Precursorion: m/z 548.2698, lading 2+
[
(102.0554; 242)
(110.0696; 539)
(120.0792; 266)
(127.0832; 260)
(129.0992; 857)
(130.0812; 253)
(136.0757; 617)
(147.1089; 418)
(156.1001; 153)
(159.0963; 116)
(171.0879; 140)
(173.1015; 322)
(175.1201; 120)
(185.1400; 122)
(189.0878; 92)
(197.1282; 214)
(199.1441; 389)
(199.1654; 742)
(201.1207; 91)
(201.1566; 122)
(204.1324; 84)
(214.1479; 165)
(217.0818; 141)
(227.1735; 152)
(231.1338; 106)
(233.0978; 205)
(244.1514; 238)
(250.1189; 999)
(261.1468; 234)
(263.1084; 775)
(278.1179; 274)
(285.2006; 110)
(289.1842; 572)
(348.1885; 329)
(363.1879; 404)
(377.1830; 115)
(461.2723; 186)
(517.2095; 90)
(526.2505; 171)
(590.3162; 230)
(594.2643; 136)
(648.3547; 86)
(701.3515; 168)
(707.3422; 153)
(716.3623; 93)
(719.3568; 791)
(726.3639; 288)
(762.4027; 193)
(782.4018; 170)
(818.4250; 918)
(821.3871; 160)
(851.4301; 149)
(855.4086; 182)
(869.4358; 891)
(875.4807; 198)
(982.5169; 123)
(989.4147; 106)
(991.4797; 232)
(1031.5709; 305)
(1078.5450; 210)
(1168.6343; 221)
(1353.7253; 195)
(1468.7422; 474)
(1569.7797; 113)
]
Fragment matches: {"a2": 250.1189, "y8": 818.4250, "y7": 719.3568, "Y immonium": 136.0757, "y4": 348.1885, "b2": 278.1179, "E immonium": 102.0554, "y6": 590.3162, "y5": 461.2723, "y7-H2O": 701.3515, "b3": 377.1830, "y2": 204.1324}
Possible peptides:
1. NYVEEISGGK 99%
Calculated mass: 1094.5244 Da | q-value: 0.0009 | Precursor neutral mass: 1094.525 Da | Residues the ladder does not order: N1-Y2, S7-G8, G9-K10
Another precursor seems to contribute: QLESLYESK, 2+, precursor 548.78. Ions: y3 363.1879, y4 526.2505, y6 726.3639, y7 855.4086

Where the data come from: The digesting enzyme was trypsin.